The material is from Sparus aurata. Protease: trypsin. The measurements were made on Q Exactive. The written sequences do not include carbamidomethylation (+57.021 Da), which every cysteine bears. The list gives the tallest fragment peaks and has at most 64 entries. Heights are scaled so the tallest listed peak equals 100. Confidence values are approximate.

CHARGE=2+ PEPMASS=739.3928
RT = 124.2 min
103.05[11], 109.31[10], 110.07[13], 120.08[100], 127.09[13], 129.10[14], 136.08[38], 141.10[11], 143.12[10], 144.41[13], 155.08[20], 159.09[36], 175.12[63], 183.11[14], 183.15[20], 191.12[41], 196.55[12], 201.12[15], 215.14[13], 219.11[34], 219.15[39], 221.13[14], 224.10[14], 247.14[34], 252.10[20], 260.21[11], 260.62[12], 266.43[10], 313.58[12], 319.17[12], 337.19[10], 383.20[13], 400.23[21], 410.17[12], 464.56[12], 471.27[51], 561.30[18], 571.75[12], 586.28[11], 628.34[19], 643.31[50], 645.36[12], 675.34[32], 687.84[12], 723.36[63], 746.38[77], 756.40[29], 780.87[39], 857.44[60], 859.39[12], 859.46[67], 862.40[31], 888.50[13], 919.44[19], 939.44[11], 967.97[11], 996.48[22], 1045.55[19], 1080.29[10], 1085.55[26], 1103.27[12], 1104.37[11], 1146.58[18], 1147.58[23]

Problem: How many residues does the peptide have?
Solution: Length: 13 residues.

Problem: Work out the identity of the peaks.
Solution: {"175.12": "y1 +R", "561.30": "y5", "675.34": "y6 +N", "746.38": "y7 +A", "859.46": "y8 +L", "1045.55": "y9 +W", "1146.58": "y10 +T", "219.11": "b2 +AF", "191.12": "a2", "120.08": "immonium F", "159.09": "immonium W", "1147.58": "y10 isotope"}

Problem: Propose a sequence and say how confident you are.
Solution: AFITWLANGDTIR
Chance of being right: 0.99

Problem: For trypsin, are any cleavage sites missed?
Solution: Missed sites: 0.

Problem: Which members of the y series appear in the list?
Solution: y1, y5, y6, y7, y8, y9 and y10.

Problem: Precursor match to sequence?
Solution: Taking 739.3935 as the calculated m/z, the error equals -1.0 ppm.